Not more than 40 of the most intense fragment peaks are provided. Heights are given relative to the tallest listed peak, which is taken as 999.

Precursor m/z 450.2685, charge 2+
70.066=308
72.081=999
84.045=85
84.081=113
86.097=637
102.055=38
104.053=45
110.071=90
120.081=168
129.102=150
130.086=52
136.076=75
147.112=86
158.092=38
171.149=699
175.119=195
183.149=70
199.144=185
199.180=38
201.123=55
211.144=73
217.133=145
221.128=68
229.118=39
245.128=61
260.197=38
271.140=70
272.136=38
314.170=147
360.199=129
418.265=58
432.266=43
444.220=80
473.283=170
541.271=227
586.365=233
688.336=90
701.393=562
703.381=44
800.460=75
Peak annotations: 175.12 y1 +R; 360.20 y3 +AN; 473.28 y4 +L; 586.37 y5 +L; 701.39 y6 +D; 800.46 y7 +V; 199.14 b2 +VV; 314.17 b3 +D; 158.09 y1-NH3; 272.14 y2-NH3; 171.15 a2; 201.12 int DL-CO; 229.12 int DL; 72.08 imm(V); 86.10 imm(L/I)
Potential peptides:
1. VVDLLANR (prob. 0.99)
Modified residues: none
Formula: C39H70N12O12
Monoisotopic mass: 898.5236 Da
Precursor mass error: -1.3 ppm
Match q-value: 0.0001
Measured neutral mass: 898.522 Da
Order taken from the database: A6-N7

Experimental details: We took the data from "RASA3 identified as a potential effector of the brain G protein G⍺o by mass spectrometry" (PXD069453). Sample origin: Mus musculus. Sample details: material: whole brain lysate immunoprecipitate; treatment: control IgG IP; extract: gel plug in-gel tryptic digest. Proteolysis was carried out with trypsin. MS used: Q Exactive Plus.